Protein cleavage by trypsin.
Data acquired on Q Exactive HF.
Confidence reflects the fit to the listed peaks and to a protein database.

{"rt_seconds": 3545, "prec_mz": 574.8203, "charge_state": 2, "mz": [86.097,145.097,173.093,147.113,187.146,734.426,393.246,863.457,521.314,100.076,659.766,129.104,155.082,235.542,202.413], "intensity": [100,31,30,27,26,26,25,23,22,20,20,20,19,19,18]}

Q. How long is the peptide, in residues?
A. 10 amino acid residues.

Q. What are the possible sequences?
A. {"ATLENVQFVK": 0.99}

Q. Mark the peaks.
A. 147.113 is y1+; 393.246 is y3+; 521.314 is y4+; 734.426 is y6+; 863.457 is y7+; 173.093 is b2+; 129.104 is y1-H2O+; 155.082 is b2-H2O+; 145.097 is a2+; 86.097 is imm L/I

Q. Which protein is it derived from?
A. NADH oxidase (nox, A0A0H2UQZ4, Streptococcus pneumoniae), residues 134 to 143.

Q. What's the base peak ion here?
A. m/z 86.097 is identified as imm L/I, representing the immonium ion of leucine or isoleucine.